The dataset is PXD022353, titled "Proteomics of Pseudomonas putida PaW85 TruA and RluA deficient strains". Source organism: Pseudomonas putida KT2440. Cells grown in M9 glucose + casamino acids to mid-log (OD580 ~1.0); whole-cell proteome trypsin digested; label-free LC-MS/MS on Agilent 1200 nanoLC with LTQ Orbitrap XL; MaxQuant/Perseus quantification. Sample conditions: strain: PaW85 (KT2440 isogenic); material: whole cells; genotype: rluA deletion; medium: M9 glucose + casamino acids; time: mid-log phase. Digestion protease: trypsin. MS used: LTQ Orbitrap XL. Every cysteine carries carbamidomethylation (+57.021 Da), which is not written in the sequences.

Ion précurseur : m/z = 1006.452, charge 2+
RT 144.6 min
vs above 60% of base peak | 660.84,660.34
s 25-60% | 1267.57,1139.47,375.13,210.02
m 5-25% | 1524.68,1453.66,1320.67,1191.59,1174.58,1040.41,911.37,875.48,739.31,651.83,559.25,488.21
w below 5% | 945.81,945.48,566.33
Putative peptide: MENIAWKVEGDQFECR - 0.99
Modifications: only the fixed ones; Share of listed intensity explained: 40%; Backbone bonds with an ion: 8 of 15; Protein's organism: Pseudomonas putida
Peak assignments: y5 739.31; y7 911.37; y8 1040.41; y9 1139.47; y10 1267.57; y11 1453.66; y12 1524.68; b3 375.13; b4 488.21; b5 559.25